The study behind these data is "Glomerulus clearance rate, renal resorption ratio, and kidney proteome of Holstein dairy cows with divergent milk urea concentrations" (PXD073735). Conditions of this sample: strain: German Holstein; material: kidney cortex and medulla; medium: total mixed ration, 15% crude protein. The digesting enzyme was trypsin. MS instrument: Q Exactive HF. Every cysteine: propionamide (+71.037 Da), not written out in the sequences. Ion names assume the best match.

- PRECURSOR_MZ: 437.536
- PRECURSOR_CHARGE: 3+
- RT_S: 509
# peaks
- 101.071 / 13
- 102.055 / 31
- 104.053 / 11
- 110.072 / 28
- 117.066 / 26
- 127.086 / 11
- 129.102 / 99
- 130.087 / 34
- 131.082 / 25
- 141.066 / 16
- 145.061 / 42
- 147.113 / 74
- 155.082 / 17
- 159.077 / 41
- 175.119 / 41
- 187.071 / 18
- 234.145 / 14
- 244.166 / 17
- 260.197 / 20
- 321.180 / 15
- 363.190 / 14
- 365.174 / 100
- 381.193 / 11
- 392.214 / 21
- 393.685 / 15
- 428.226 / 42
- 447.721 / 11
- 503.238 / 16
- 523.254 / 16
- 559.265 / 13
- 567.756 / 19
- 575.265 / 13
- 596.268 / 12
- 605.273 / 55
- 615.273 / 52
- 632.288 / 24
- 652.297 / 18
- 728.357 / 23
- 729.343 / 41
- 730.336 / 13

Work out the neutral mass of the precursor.
Take the m/z, subtract 1.00728, multiply what remains by 3, and you get 1309.586 Da.

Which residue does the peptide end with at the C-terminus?
Lysine, symbol K.

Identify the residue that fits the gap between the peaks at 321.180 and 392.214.
A residue mass of 71.037, that of alanine (A), matches the observed gap of 71.034.

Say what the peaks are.
immonium E at 102.055, immonium M at 104.053, y1-H2O at 129.102, y1-NH3 at 130.087, a2 at 131.082, b2-H2O at 141.066, y1 at 147.113, b2 at 159.077, y2 at 234.145, y3 at 321.180, y4 at 392.214, y8++ at 447.721, y9-H2O++ at 503.238, y5 at 523.254, y10-H2O++ at 567.756, y11-H2O++ at 596.268, y11++ at 605.273, y6 at 652.297

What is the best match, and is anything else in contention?
TGEENKEMASSK
Estimated probability: 0.99

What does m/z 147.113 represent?
m/z 147.113 represents y1, namely the last residue (K), charge 1+.

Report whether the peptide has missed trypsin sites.
Yes; the enzyme missed 1, after K6.

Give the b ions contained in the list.
b2.